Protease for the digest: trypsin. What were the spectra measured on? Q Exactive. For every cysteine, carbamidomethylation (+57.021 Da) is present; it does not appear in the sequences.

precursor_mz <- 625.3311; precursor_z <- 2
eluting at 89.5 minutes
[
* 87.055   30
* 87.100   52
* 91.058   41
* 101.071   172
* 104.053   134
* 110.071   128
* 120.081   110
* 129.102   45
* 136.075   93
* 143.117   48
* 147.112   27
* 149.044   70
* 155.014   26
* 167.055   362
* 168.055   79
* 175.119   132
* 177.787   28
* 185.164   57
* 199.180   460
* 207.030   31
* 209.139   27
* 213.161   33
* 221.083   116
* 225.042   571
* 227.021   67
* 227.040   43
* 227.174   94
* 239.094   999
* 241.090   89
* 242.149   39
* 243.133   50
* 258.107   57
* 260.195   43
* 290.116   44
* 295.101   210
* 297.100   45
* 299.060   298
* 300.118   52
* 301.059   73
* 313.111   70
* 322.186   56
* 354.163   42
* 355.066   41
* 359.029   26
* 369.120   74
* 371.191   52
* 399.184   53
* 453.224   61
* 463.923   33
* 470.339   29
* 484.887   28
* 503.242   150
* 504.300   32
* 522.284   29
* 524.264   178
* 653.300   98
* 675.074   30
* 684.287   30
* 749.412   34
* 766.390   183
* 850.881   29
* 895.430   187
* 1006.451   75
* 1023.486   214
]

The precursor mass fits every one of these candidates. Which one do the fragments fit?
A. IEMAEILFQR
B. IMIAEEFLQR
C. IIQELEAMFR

C, IIQELEAMFR. Totals of matched b and y ions: 2 for A, 1 for B and 9 for C.

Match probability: 0.99
Explained peaks: 175.119 is y1 | 322.186 is y2 | 453.224 is y3 | 524.264 is y4 | 653.300 is y5 | 766.390 is y6 | 895.430 is y7 | 1023.486 is y8 | 227.174 is b2 | 1006.451 is y8-NH3 | 503.242 is y8-H2O++ | 199.180 is a2 | 371.191 is int IQE | 101.071 is Imm-Q | 104.053 is Imm-M | 120.081 is Imm-F